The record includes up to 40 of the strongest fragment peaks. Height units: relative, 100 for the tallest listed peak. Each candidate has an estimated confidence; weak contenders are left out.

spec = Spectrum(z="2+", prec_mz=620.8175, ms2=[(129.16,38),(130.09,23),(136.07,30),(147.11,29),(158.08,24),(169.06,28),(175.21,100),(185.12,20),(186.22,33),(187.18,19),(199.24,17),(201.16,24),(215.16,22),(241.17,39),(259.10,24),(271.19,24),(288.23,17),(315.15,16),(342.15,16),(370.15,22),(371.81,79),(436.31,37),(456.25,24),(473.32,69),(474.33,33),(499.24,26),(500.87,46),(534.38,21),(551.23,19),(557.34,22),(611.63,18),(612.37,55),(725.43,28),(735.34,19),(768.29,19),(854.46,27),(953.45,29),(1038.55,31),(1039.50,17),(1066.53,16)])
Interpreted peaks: 158.08 -> y1-NH3, 175.21 -> y1, 241.17 -> b2, 271.19 -> y2-NH3, 288.23 -> y2, 342.15 -> a3, 370.15 -> b3, 371.81 -> y6++, 436.31 -> y7++, 456.25 -> y4-NH3, 473.32 -> y4, 499.24 -> b4, 500.87 -> y8++, 725.43 -> y6-NH3, 768.29 -> b6, 854.46 -> y7-NH3, 953.45 -> b8, 1066.53 -> b9
Leading candidate: (pyro)-QEEELRGQIR (0.99)
Modifications: cyclisation to pyroglutamate on the N-terminus
Calculated monoisotopic mass: 1239.6208 Da
From protein: GRIP1-associated protein 1 (Gripap1, Q8VD04)
Precursor neutral mass: 1239.620 Da
Residues whose order the peaks leave open: Q1-E2, L5-R6, G7-Q8

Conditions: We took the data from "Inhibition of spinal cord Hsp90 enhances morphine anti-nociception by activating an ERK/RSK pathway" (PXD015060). Taxon: Mus musculus. Conditions of this sample: material: spinal cord lysate; extract: SDS-PAGE gel slice, in-gel trypsin digest. Spectra from Orbitrap Fusion Lumos. Fragment tolerance: 0.5 m/z.